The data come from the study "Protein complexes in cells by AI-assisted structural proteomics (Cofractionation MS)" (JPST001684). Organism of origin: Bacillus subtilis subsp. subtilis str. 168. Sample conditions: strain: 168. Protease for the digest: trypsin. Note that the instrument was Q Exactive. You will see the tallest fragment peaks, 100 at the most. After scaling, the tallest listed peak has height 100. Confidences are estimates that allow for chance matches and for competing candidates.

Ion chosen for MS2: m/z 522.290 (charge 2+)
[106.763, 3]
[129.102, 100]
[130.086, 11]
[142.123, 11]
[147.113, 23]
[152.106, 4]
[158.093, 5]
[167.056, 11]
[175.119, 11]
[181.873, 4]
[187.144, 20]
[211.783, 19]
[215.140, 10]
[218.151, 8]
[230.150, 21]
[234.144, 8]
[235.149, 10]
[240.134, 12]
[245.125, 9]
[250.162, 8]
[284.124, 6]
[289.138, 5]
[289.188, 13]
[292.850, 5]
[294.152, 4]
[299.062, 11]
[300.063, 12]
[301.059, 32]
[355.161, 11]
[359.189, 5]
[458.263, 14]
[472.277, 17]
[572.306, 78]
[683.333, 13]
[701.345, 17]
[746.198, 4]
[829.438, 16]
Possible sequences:
1. LTKEPADAAK (confidence 99%)
PTMs: none; Elemental formula: C45H78N12O16; Theoretical neutral mass: 1042.5659 Da; Explained intensity: 60%; Cleavages seen: 6 of 9; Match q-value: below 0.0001; Protein: Uncharacterized aminotransferase YhxA (yhxA, P33189); Precursor neutral mass: 1042.565 Da; Order taken from the database: L1-T2, P5-D7
Assignments: y1-H2O at 129.102; y6 at 572.306; y1 at 147.113; a2 at 187.144; b4 at 472.277; y7 at 701.345; y8 at 829.438; y7-H2O at 683.333; y3 at 289.188; internal PADA at 355.161; y1-NH3 at 130.086; b2 at 215.140; y2 at 218.151; internal PAD at 284.124